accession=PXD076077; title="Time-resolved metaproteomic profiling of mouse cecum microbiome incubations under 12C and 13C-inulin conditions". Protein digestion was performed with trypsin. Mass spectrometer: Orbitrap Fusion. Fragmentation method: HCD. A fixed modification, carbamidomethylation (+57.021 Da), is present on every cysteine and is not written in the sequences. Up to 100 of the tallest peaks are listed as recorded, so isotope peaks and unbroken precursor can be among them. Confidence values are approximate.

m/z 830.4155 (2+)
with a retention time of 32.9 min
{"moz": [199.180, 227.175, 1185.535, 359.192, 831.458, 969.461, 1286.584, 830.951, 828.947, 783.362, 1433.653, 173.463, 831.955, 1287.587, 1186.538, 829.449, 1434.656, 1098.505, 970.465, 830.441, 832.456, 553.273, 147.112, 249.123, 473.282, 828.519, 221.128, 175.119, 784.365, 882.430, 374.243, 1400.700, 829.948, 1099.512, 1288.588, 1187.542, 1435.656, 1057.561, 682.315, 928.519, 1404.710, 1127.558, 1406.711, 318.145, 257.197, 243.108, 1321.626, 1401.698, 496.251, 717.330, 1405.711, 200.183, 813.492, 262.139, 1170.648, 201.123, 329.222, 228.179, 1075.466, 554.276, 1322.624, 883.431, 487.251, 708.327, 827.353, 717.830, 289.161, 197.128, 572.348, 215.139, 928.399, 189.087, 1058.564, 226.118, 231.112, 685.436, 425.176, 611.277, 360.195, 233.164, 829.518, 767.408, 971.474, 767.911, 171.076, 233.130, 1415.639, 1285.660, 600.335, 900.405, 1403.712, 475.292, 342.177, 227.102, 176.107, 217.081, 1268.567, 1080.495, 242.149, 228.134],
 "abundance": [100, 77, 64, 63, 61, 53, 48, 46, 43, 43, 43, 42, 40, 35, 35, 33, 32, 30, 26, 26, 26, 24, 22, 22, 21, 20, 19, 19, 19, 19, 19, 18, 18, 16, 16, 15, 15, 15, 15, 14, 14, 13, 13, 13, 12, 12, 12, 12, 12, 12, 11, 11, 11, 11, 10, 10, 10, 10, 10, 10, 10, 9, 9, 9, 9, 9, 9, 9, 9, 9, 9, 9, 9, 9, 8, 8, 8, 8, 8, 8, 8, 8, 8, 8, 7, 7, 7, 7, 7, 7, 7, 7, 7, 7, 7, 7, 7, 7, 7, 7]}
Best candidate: LLFTSESVTEGHPDK, probability 0.99
Theoretical neutral mass: 1658.8152 Da | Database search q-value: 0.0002 | Measured neutral mass: 1658.816 Da | Order not fixed by the main ion series: none
Labelled peaks: y1 147.112, y2 262.139, y3 359.192, y4 496.251, y5 553.273, y6 682.315, y7 783.362, y8 882.430, y9 969.461, y10 1098.505, y11 1185.535, y12 1286.584, y13 1433.653, y13(2+) 717.330, b2 227.175, b3 374.243, b4 475.292, y10-H2O 1080.495, y12-H2O 1268.567, y13-H2O 1415.639, y13-H2O(2+) 708.327, a2 199.180, internal TS-H2O 171.076, internal TS 189.087, internal VT 201.123, internal SE 217.081, internal FT-CO 221.128, internal FT-H2O 231.112, internal FT 249.123, internal TEGH 425.176, a2 iso1 200.183, b2 iso1 228.179, y3 iso1 360.195, y5 iso1 554.276, y13(2+) iso1 717.830, y7 iso1 784.365, y8 iso1 883.431, y9 iso1 970.465, y9 iso2 971.474, y10 iso1 1099.512, y11 iso1 1186.538, y11 iso2 1187.542, y12 iso1 1287.587, y12 iso2 1288.588, y13 iso1 1434.656, y13 iso2 1435.656
Probable second peptide in the scan: KKDDIEDQLVAINR, 2+, precursor 828.95. Ions: y1 175.119, b2 257.197, y2 289.161, y4 473.282, b4 487.251, y5 572.348, b5 600.335, y6 685.436, y7 813.492, y8 928.519, y9 1057.561, y10 1170.648, y12 1400.700